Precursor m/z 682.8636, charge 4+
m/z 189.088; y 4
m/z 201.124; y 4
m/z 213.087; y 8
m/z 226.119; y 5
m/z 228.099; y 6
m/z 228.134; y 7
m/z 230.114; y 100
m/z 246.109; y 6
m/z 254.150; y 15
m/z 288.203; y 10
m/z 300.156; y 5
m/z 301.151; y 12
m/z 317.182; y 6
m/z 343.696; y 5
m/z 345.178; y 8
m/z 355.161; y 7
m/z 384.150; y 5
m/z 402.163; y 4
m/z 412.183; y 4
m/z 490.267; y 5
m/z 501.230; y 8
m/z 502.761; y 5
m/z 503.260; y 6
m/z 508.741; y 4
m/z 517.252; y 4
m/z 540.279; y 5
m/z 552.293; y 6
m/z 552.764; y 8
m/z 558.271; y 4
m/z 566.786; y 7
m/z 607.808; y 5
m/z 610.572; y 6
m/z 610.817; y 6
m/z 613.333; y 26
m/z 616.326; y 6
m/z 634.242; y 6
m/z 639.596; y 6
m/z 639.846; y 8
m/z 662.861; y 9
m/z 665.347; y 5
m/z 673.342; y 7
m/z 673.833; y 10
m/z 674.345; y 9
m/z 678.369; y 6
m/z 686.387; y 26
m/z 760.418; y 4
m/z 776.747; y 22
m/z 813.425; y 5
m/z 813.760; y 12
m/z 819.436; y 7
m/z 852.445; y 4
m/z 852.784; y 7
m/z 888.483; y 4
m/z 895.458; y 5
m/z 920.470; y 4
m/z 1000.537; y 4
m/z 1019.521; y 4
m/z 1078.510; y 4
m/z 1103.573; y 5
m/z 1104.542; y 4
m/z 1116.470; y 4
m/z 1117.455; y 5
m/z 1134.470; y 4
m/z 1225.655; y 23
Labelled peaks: 490.267: y4 | 686.387: y6 | 343.696: y6++ | 1000.537: y9 | 1225.655: y11 | 613.333: y11++ | 662.861: y12++ | 776.747: y21+++ | 819.436: y22+++ | 852.445: y23+++ | 639.596: y23++++ | 254.150: b3-H2O | 920.470: b17-NH3++ | 678.369: precursor-NH3++++ | 355.161: int. PQE | 412.183: int. PQEG | 540.279: int. PQEGK | 639.846: y23++++ M+1 | 852.784: y23+++ M+1
Candidates, best first:
1. ATVQGAQHVFQHVVPQEGKPVTNQK as its M+1 isotope | 0.45
2. ATVQ(+0.98)GAQHVFQHVVPQEGKPVTNQK | 0.15
3. ATVQGAQ(+0.98)HVFQHVVPQEGKPVTNQK | 0.15
4. ATVQGAQHVFQ(+0.98)HVVPQEGKPVTNQK | 0.15
Protein: Bleomycin hydrolase (Blmh, Q8R016); Residues: 44-68

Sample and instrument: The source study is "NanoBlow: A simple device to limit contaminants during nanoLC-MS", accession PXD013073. This sample is of Mus musculus origin. Sample details: material: brain tryptic digest; dose: 100 ng peptide injected. Digestion: trypsin. Instrument used: Q Exactive. Fragmentation used: HCD.